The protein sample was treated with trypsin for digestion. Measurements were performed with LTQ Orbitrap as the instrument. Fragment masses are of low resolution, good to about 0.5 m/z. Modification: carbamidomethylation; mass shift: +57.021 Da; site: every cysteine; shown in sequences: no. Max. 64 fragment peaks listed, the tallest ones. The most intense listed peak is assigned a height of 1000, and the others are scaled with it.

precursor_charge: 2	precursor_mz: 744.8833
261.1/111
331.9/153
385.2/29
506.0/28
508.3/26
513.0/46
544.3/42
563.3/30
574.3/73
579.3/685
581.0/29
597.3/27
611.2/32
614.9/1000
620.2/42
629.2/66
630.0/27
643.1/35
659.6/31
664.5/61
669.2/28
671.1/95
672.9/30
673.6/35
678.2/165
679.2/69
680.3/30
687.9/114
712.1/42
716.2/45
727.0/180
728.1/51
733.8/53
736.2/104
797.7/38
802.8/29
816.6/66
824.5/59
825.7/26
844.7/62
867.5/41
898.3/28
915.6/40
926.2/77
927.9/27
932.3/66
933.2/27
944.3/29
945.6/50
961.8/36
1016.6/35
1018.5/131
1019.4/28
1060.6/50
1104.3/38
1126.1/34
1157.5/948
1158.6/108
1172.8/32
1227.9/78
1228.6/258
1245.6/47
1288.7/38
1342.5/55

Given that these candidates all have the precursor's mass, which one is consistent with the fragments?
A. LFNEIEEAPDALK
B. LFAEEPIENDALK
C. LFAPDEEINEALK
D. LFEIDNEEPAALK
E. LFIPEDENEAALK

The answer is C, LFAPDEEINEALK. b and y ions matched to peaks: 6 for A, 10 for B, 16 for C, 6 for D and 8 for E.

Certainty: 0.99
Peak identities: 261.1 [b2+], 331.9 [b3+], 544.3 [b5+], 574.3 [y5+], 579.3 [y10++], 614.9 [y11++], 1157.5 [y10+], 1228.6 [y11+], 1342.5 [b12+]